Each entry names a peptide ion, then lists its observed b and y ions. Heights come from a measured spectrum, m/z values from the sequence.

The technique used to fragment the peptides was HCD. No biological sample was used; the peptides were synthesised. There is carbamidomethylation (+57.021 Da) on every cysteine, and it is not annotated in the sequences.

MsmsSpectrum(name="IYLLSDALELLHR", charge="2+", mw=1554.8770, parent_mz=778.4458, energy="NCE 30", ms2={
    277.1547: (100.0, "b2"),
    1053.5687: (92.7, "y9"),
    390.2387: (54.9, "b3"),
    1166.6528: (43.8, "y10"),
    1279.7368: (34.0, "y11"),
    640.3721: (25.1, "y11 2+"),
    966.5367: (25.0, "y8"),
    851.5098: (22.1, "y7"),
    780.4727: (19.4, "y6"),
    667.3886: (16.4, "y5"),
    583.8300: (14.3, "y10 2+"),
    312.1779: (14.0, "y2"),
    721.9037: (13.9, "y12 2+"),
    175.1190: (12.8, "y1"),
    538.3460: (12.5, "y4"),
    425.2619: (10.6, "y3"),
    527.2880: (7.8, "y9 2+"),
    776.4189: (4.6, "b7"),
    503.3228: (4.5, "b4"),
    426.2585: (3.3, "y7 2+"),
    1018.5455: (2.7, "b9"),
    705.3818: (1.7, "b6"),
    1244.7136: (1.6, "b11")
})

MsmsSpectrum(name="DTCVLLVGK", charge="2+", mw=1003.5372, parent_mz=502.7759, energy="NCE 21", ms2={
    788.4698: (100.0, "y7"),
    394.7386: (82.8, "y7 2+"),
    529.3708: (71.0, "y5"),
    628.4392: (59.3, "y6"),
    217.0819: (52.6, "b2"),
    204.1343: (50.8, "y2"),
    416.2867: (30.0, "y4"),
    303.2027: (24.0, "y3"),
    377.1125: (23.1, "b3"),
    476.1810: (19.8, "b4"),
    445.2624: (17.2, "y8 2+"),
    589.2650: (14.5, "b5"),
    702.3491: (14.1, "b6"),
    801.4175: (13.5, "b7"),
    147.1128: (3.5, "y1"),
    858.4390: (1.1, "b8")
})

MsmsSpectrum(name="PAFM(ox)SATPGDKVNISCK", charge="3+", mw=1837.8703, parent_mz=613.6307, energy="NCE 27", ms2={
    559.2872: (100.0, "y10 2+"),
    835.8975: (91.9, "y15 2+"),
    169.0972: (77.1, "b2"),
    871.4160: (64.1, "y16 2+"),
    609.7948: (60.8, "b12 2+"),
    609.8110: (60.8, "y11 2+"),
    762.3633: (49.0, "y14 2+"),
    688.8456: (44.8, "y13 2+"),
    720.3709: (37.0, "y6"),
    722.3178: (31.3, "b7"),
    1117.5670: (31.1, "y10"),
    147.1128: (30.2, "y1"),
    394.1755: (29.3, "y3"),
    316.1656: (19.3, "b3"),
    463.2010: (18.9, "b4"),
    424.7366: (16.5, "y7 2+"),
    645.3295: (12.2, "y12 2+"),
    1218.6147: (12.0, "y11"),
    307.1435: (10.5, "y2")
})

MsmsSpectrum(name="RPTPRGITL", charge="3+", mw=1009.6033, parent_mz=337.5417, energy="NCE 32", ms2={
    333.1957: (100.0, "b6 2+"),
    132.1019: (83.5, "y1"),
    304.6850: (58.2, "b5 2+"),
    254.1611: (34.5, "b2"),
    389.7378: (32.0, "b7 2+"),
    355.2088: (20.2, "b3"),
    440.2616: (14.4, "b8 2+"),
    233.1496: (10.3, "y2"),
    452.2616: (7.1, "b4")
})

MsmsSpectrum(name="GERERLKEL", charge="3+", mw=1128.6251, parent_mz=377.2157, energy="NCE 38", ms2={
    314.6617: (100.0, "b5 2+"),
    435.2512: (87.8, "b7 2+"),
    132.1019: (46.2, "y1"),
    187.0713: (25.3, "b2"),
    343.1725: (20.8, "b3"),
    741.4002: (15.5, "b6"),
    472.2150: (13.9, "b4"),
    371.2037: (13.0, "b6 2+"),
    499.7725: (7.1, "b8 2+"),
    628.3162: (1.1, "b5"),
    172.0899: (0.8, "b3 2+"),
    195.1234: (0.6, "y3 2+")
})

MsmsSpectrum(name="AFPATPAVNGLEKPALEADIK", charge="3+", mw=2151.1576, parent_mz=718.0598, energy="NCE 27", ms2={
    832.9645: (100.0, "y16 2+"),
    967.5333: (57.6, "y19 2+"),
    883.4883: (39.5, "y17 2+"),
    260.1969: (21.9, "y2"),
    919.0069: (19.7, "y18 2+"),
    856.4775: (17.2, "y8"),
    219.1128: (15.5, "b2"),
    147.1128: (5.3, "y1"),
    488.2504: (4.8, "b5"),
    699.3854: (4.4, "y13 2+"),
    316.1656: (4.3, "b3"),
    889.4778: (3.9, "b18 2+"),
    984.5724: (3.4, "y9"),
    642.3639: (3.3, "y12 2+"),
    446.2609: (3.3, "y4"),
    492.7899: (3.2, "y9 2+"),
    784.4381: (3.2, "y15 2+"),
    748.9196: (2.9, "y14 2+"),
    428.7424: (2.9, "y8 2+"),
    1113.6150: (2.9, "y10"),
    387.2027: (2.6, "b4"),
    1397.7634: (2.4, "y13"),
    946.9913: (2.2, "b19 2+"),
    688.3876: (2.0, "y6"),
    1283.7206: (1.8, "y12"),
    575.3035: (1.7, "y5"),
    375.2238: (1.5, "y3"),
    557.3112: (1.5, "y10 2+")
})

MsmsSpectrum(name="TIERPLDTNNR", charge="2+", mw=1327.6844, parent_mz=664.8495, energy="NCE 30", ms2={
    504.2525: (100.0, "y4"),
    825.4465: (97.4, "b7"),
    829.4163: (52.5, "y7"),
    500.2827: (31.5, "b4"),
    493.2623: (29.2, "y8 2+"),
    215.1390: (17.4, "b2"),
    175.1190: (14.1, "y1"),
    1154.5801: (5.4, "b10"),
    619.2794: (4.3, "y5")
})

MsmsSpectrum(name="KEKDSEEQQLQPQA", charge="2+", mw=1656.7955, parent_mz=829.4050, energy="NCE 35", ms2={
    315.1663: (100.0, "y3"),
    218.1135: (13.8, "y2"),
    1343.6438: (7.5, "b11"),
    1215.5852: (7.2, "b10"),
    1102.5011: (5.4, "b9"),
    974.4425: (4.9, "b8"),
    846.3840: (4.7, "b7"),
    551.7542: (3.7, "b9 2+"),
    717.3414: (3.1, "b6"),
    608.2962: (2.7, "b10 2+"),
    672.3255: (2.3, "b11 2+"),
    501.2667: (2.1, "b4"),
    386.2398: (2.1, "b3"),
    443.2249: (1.8, "y4"),
    487.7249: (1.7, "b8 2+"),
    258.1448: (1.3, "b2"),
    588.2988: (1.2, "b5"),
    720.8519: (0.9, "b12 2+"),
    1070.5112: (0.5, "y9"),
    784.8812: (0.3, "b13 2+")
})

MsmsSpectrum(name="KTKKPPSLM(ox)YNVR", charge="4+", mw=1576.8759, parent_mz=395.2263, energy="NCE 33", ms2={
    175.1190: (100.0, "y1"),
    274.1874: (83.6, "y2"),
    388.2303: (66.4, "y3"),
    440.7844: (55.5, "b8 2+"),
    551.2936: (45.5, "y4"),
    514.3021: (17.2, "b9 2+"),
    230.1499: (16.6, "b2"),
    384.2423: (9.2, "b7 2+"),
    358.2449: (7.5, "b3"),
    343.2038: (4.5, "b9 3+"),
    486.3398: (3.6, "b4"),
    292.2000: (2.4, "b5 2+"),
    450.2517: (2.3, "y11 3+"),
    498.2526: (2.2, "y8 2+"),
    595.8337: (2.1, "b10 2+"),
    340.7263: (1.5, "b6 2+"),
    546.7789: (1.3, "y9 2+"),
    243.6736: (1.2, "b4 2+"),
    256.4973: (1.1, "b7 3+"),
    137.5973: (0.8, "y2 2+")
})

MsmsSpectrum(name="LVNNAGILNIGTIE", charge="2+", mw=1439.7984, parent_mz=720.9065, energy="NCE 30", ms2={
    261.1445: (100.0, "y2"),
    909.5153: (41.0, "b9"),
    148.0604: (37.5, "y1"),
    512.2827: (33.7, "b5"),
    682.3882: (30.3, "b7"),
    1022.5993: (23.7, "b10"),
    213.1598: (22.9, "b2"),
    532.2977: (19.4, "y5"),
    419.2137: (18.3, "y4"),
    795.4723: (17.6, "b8"),
    569.3042: (15.3, "b6"),
    759.4247: (11.7, "y7"),
    327.2027: (11.6, "b3"),
    1180.6685: (11.4, "b12"),
    441.2456: (10.9, "b4"),
    646.3406: (10.4, "y6"),
    362.1922: (6.8, "y3"),
    1079.6207: (6.0, "b11")
})

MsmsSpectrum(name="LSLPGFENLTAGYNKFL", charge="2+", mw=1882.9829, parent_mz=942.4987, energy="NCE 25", ms2={
    785.8986: (100.0, "y14 2+"),
    1570.7900: (23.2, "y14"),
    842.4407: (16.9, "y15 2+"),
    741.3930: (11.1, "y6"),
    913.4778: (10.4, "y8"),
    812.4301: (10.0, "y7"),
    201.1234: (7.6, "b2"),
    279.1703: (6.8, "y2"),
    1140.6047: (6.4, "y10"),
    521.3082: (6.3, "y4"),
    1269.6473: (5.7, "y11"),
    1473.7373: (4.6, "y13"),
    407.2653: (4.2, "y3"),
    1026.5619: (3.6, "y9"),
    1416.7158: (2.3, "y12"),
    876.9514: (1.8, "b16 2+"),
    635.3273: (1.7, "y11 2+"),
    684.3715: (1.6, "y5"),
    858.4356: (1.6, "b8"),
    1143.6045: (1.5, "b11"),
    314.2074: (1.5, "b3"),
    971.5197: (1.4, "b9"),
    615.3501: (1.2, "b6"),
    1072.5674: (1.1, "b10"),
    744.3926: (0.9, "b7"),
    1200.6259: (0.8, "b12"),
    1363.6892: (0.8, "b13"),
    468.2816: (0.8, "b5"),
    411.2602: (0.8, "b4"),
    1477.7322: (0.8, "b14"),
    885.9567: (0.7, "y16 2+")
})